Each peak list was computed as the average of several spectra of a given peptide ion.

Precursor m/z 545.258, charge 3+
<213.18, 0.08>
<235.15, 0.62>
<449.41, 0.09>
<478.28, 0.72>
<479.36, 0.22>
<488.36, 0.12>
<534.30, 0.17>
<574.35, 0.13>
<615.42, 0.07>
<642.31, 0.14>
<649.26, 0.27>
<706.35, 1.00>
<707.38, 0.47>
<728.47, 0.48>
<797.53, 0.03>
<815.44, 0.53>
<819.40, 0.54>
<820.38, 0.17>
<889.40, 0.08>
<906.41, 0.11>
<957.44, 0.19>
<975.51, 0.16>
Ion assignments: 478.28: y(4); 728.47: y(6); 815.44: y(7); 534.30: b(5); 649.26: b(6); 706.35: b(7); 819.40: b(8); 906.41: b(9); 797.53: y(7)-H2O; 889.40: b(9)-NH3; 975.51: b(10)-H2O; 488.36: b(10)-H2O++; 213.18: a(2); 479.36: y(4) M+1; 707.38: b(7) M+1; 820.38: b(8) M+1
Likeliest peptide: Q[Gln->pyro-Glu]EVHGN[Deamidated]GLSSYPHPK (confidence 90%)
Molecular formula: C72H104N20O24
Calculated mass: 1632.7532 Da
Explained intensity: 81%
Bond coverage: 6 of 14
Protein's organism: Escherichia coli

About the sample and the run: Species of origin: Escherichia coli. Tandem mass spectra were obtained by HCD. Low-resolution MS/MS; allow 0.5 m/z on fragment masses.